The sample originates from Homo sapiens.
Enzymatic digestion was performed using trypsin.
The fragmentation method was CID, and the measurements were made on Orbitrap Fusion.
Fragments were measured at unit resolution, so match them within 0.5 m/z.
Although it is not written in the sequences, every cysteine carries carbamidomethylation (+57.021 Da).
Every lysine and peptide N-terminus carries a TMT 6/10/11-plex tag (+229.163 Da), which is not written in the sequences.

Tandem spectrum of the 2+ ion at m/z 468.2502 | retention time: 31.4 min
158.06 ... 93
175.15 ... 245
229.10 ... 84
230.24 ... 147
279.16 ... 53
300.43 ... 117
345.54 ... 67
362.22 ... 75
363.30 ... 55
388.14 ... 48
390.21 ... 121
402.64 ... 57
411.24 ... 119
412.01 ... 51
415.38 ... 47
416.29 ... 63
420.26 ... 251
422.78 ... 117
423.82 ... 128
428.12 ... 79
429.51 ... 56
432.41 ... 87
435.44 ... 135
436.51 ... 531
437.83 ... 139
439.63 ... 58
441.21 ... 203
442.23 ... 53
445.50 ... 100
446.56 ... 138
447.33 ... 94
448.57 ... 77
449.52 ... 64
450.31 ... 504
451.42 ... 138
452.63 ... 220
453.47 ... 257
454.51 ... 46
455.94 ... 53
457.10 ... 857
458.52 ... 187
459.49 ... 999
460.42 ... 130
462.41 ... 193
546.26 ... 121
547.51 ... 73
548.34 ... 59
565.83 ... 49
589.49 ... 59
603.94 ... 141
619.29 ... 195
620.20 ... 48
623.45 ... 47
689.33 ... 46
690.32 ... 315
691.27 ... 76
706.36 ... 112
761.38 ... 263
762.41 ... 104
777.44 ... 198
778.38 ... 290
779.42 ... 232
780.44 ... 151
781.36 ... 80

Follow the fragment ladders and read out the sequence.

Precursor m/z = 468.2502, charge = 2+, neutral mass = 934.486 Da.

The y ions, taken from the C-terminus, build up from water plus a proton (19.018):
y1 175.15: +156.13 = R
y(n) 388.14: +212.99 = possibly G + R, or N + V (order not shown)
y(n) 546.26: +158.12 = possibly A + S, or G + T (order not shown)
MH+ minus the last y ion: 389.23 = C(+57.02) with the terminal +229.16

b ladder from the N-terminus, baseline proton = 1.007:
b1 390.21: +389.20 = C(+57.02) with the terminal +229.16
b(n) 619.29: +229.08 = possibly D + N, or Q + T (order not shown)
b(n) 690.32: +71.03 = A
b(n) 761.38: +71.06 = A
Subtract the last b ion from the whole peptide (MH+, less water): 156.10 = R

Across the two ladders, b 619.29 to the complement of y 388.14: 70.93 = A

Together the steps give C[gap 158.12]AAAR, with each open stretch written as its mass.

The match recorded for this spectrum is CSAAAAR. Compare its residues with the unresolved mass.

158.12 Da is SA, whose residues add up to 158.069.
Its calculated mass is 934.486 Da, and the precursor gives 934.486.

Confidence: secure
Assignments:
y1-17: 158.06
y1: 175.15
y2-17: 229.10
y5^2: 230.24
a1: 362.22
y4: 388.14
b1: 390.21
precursor-18^2: 459.49
y6: 546.26
b4: 619.29
b4 isotope: 620.20
b5: 690.32
b5 isotope: 691.27
b6: 761.38
b6 isotope: 762.41